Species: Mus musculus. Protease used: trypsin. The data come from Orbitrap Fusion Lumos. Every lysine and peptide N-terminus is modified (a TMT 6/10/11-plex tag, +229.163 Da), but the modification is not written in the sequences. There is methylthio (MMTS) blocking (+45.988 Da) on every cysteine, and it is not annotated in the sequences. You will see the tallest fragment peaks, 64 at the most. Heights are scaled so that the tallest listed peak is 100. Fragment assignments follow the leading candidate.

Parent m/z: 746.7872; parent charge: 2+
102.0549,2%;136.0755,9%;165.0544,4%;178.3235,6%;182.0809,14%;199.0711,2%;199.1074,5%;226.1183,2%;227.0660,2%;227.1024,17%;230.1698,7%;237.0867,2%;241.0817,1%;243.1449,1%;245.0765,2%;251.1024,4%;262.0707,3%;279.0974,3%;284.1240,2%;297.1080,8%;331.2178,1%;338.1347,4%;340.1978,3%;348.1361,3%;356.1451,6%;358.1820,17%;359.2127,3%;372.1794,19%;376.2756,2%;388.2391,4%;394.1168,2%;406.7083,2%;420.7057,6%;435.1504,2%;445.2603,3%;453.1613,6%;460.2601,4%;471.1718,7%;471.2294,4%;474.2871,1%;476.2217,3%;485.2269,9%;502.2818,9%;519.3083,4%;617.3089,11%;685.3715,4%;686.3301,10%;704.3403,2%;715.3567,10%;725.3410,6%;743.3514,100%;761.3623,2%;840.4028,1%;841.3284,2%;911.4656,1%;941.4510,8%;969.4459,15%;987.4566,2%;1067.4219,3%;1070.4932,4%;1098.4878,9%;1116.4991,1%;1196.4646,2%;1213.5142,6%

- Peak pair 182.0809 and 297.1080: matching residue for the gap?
  The gap is 115.0271, which matches aspartate (D), residue mass 115.0269.

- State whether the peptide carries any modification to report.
  Reportable modification: yes; phosphorylation on S6.

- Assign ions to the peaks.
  {"102.0549": "immonium E", "136.0755": "immonium Y", "182.0809": "y1+", "199.1074": "internal PE-CO", "227.0660": "internal ED-H2O", "227.1024": "internal PE", "230.1698": "intact tag", "245.0765": "internal ED", "279.0974": "y2-H2O+", "284.1240": "internal GPE", "297.1080": "y2+", "338.1347": "internal PEE-H2O", "356.1451": "internal PEE", "388.2391": "b2+", "445.2603": "b3+", "471.1718": "internal PEED", "474.2871": "a4+", "502.2818": "b4+", "617.3089": "b5+", "686.3301": "b6-H3PO4+", "743.3514": "b7-H3PO4+", "840.4028": "b8-H3PO4+", "841.3284": "b7+", "969.4459": "b9-H3PO4+", "1067.4219": "b9+", "1098.4878": "b10-H3PO4+", "1196.4646": "b10+", "1213.5142": "b11-H3PO4+"}

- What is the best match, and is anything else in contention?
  {"GTGGDS[Phospho]GPEEDY": "very strong, 99%"}